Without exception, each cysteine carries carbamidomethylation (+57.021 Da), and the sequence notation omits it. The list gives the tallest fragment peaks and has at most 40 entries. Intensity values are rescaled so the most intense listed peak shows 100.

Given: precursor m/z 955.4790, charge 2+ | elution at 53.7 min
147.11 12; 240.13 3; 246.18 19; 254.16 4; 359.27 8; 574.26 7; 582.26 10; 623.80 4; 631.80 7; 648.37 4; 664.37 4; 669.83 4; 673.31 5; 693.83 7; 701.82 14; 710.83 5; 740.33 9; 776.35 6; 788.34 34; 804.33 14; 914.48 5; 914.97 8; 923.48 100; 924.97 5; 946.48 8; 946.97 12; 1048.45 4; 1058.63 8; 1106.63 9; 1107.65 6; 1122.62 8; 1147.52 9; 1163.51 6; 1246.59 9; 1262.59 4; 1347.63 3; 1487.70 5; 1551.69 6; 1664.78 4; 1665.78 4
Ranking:
1. RPSSNMDPYVVTGM(ox)IVK (95%)
Elemental formula: C82H136N22O26S2 | Calculated monoisotopic mass: 1908.9438 Da | Backbone bonds with an ion: 10 of 16 | Precursor neutral mass: 1908.943 Da
Matched peaks: 147.11 = y1, 246.18 = y2, 254.16 = b2, 359.27 = y3, 574.26 = b10++, 623.80 = b11++, 664.37 = y6, 673.31 = b6, 693.83 = b13-H2O++, 776.35 = b14++, 788.34 = b7, 923.48 = p-CH4SO++, 946.48 = p-H2O++, 946.97 = p-NH3++, 1048.45 = b9, 1058.63 = y10-CH4SO, 1122.62 = y10, 1147.52 = b10, 1246.59 = b11, 1347.63 = b12, 1487.70 = b14-CH4SO, 1551.69 = b14, 1664.78 = b15, 1665.78 = b15 isotope

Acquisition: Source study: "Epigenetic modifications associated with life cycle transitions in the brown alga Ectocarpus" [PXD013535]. Sample species: Ectocarpus siliculosus. Recorded for this sample: strain: Ec32; material: histones from isolated nuclei; extract: acid-extracted histones, SDS-PAGE gel band, protease digest. The digestion used trypsin. Peptides were fragmented with HCD and the spectra were recorded on Q Exactive HF-X.